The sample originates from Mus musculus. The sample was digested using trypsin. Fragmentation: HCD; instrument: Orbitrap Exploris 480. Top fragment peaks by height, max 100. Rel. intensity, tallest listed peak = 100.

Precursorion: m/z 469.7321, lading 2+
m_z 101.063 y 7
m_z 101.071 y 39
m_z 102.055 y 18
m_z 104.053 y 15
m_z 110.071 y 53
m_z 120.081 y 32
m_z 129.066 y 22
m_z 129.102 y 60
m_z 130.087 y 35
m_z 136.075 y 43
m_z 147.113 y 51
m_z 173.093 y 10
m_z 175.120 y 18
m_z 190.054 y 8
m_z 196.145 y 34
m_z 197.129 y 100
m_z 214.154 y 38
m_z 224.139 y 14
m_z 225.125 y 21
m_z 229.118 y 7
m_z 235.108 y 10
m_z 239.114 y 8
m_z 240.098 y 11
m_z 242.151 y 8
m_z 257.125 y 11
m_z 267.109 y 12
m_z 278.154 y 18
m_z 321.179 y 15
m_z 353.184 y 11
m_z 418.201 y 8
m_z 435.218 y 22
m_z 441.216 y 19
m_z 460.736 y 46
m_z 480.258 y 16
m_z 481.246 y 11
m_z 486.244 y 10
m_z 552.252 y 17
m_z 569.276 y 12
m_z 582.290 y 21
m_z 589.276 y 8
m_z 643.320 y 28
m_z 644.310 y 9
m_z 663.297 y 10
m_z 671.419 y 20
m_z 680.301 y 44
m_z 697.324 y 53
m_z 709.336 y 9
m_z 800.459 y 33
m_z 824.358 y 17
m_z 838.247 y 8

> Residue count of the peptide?
A total of 8 residues.

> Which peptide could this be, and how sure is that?
1) QLDFNSSK [0.99]

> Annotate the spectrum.
147.11 is y1, 321.18 is y3, 435.22 is y4, 582.29 is y5, 697.32 is y6, 242.15 is b2, 129.10 is y1-H2O, 130.09 is y1-NH3, 418.20 is y4-NH3, 680.30 is y6-NH3, 224.14 is b2-H2O, 225.13 is b2-NH3, 486.24 is b4-H2O, 101.07 is a1, 214.15 is a2, 460.74 is parent-H2O²⁺, 120.08 is imm. F

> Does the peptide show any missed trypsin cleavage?
Count: 0.

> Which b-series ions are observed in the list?
b2.

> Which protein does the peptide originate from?
Coatomer subunit alpha (Copa, Q8CIE6), residues 343 to 350.

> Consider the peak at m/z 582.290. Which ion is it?
At m/z 582.290: y5, corresponding to the last 5 residues (FNSSK), charge 1+.